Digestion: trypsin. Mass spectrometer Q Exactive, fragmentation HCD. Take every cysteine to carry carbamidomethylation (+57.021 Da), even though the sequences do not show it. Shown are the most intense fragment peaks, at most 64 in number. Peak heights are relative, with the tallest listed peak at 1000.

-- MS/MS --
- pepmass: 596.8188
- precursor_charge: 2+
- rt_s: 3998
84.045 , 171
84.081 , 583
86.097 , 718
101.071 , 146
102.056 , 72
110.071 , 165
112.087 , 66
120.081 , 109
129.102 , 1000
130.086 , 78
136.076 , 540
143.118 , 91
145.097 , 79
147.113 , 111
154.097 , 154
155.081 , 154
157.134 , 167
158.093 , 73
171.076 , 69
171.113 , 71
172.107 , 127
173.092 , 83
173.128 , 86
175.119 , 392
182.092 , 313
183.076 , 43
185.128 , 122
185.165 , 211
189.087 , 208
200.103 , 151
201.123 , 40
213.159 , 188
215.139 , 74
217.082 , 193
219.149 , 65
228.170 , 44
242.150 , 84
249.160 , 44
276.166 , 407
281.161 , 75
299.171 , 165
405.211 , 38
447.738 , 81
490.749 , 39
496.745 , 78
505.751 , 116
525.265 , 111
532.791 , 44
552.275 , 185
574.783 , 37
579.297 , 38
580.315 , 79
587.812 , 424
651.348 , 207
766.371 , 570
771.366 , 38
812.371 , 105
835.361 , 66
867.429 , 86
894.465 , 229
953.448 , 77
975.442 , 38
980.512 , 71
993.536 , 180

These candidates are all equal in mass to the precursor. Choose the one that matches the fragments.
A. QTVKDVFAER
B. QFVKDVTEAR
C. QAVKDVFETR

Answer: C

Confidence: 99%
Annotated peaks: 175.119 (y1), 276.166 (y2), 405.211 (y3), 552.275 (y4), 651.348 (y5), 766.371 (y6), 894.465 (y7), 447.738 (y7++), 993.536 (y8), 532.791 (y9++), 200.103 (b2), 299.171 (b3), 158.093 (y1-NH3), 182.092 (b2-H2O), 183.076 (b2-NH3), 281.161 (b3-H2O), 525.265 (b5-NH3), 101.071 (a1), 172.107 (a2), 587.812 (p-H2O++), 84.045 (immonium E-H2O), 84.081 (immonium K-NH3), 102.056 (immonium E), 112.087 (immonium R-NH3), 120.081 (immonium F)